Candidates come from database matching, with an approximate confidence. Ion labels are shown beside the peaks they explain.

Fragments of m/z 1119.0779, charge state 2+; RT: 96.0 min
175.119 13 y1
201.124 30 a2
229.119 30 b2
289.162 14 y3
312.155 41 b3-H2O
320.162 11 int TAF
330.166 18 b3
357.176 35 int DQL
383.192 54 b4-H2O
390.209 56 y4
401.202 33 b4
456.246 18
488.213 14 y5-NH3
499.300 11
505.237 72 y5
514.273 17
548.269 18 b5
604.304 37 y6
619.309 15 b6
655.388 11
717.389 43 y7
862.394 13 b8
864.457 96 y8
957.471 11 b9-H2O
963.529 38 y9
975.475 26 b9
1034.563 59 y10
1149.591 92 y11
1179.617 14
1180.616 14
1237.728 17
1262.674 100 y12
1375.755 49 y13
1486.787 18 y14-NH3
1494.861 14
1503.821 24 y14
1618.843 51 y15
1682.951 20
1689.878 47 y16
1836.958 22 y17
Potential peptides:
1. DITAFADQLLDAVFLVDTGGR (confidence 99%)
Chemical formula: C100H157N25O33; Monoisotopic mass: 2236.1376 Da; Mass error: +1.6 ppm; Matched intensity: 90%; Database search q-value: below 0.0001; Order not shown by the fragments: D1-I2

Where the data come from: Sample species: Cupriavidus necator H16. Sample conditions: strain: H16 (DSM 428); genome: GCA_000009285.2; material: whole cells; setting: chemostat steady state; medium: minimal medium, ammonium limitation (fructose carbon source); dilution rate: 0.20 per hour. Proteins were proteolysed with trypsin. Peptides were fragmented with HCD and the spectra were recorded on Q Exactive HF.